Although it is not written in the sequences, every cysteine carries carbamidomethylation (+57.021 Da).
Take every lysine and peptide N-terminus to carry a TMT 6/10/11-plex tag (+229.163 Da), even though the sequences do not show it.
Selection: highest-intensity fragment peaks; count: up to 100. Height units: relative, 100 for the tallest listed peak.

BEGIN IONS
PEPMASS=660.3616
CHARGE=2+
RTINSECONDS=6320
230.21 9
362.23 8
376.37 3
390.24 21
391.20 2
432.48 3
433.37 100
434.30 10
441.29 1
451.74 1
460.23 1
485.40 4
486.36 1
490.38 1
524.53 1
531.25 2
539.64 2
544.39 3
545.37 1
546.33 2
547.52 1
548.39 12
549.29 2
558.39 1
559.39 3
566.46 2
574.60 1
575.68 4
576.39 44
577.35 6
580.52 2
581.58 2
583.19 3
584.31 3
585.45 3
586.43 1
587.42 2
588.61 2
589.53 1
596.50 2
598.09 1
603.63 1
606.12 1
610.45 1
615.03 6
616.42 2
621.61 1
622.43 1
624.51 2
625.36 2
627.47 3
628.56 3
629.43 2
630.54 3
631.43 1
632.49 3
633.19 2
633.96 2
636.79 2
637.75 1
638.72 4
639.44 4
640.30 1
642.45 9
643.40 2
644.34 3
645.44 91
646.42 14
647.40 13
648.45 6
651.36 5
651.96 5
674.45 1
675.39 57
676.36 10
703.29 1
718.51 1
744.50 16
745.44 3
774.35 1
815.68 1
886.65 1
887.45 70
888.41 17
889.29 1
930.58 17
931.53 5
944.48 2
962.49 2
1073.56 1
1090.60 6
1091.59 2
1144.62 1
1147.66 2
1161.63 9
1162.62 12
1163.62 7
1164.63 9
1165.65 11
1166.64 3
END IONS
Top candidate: CWVPDGK, probability 99%
Molecular formula: C54[13C]8H96N12[15N]2O15S; Calculated mass: 1318.7109 Da; Precursor error: -1.7 ppm; Share of listed intensity explained: 69%; Bond coverage: 6 of 6; Source protein: Myosin, heavy chain 15 (Myh15, E9Q264); Organism: Mus musculus; Measured neutral mass: 1318.709 Da
What each peak is:
ion	m/z
a1	362.23
y1	376.37
b1	390.24
b1 iso1	391.20
y2	433.37
y2 iso1	434.30
y3	548.39
y3 iso1	549.29
b2	576.39
b2 iso1	577.35
y4-H2O	627.47
y4	645.44
y4 iso1	646.42
precursor-H2O++	651.36
b3	675.39
b3 iso1	676.36
y5	744.50
y5 iso1	745.44
b5	887.45
b5 iso1	888.41
y6	930.58
y6 iso1	931.53

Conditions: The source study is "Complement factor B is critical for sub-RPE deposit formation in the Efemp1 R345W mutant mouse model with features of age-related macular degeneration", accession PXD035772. Sample source (organism): Mus musculus. The digest was prepared with trypsin. Note that the data were acquired on Orbitrap Fusion Lumos with CID fragmentation. Fragment masses are of low resolution, good to about 0.5 m/z.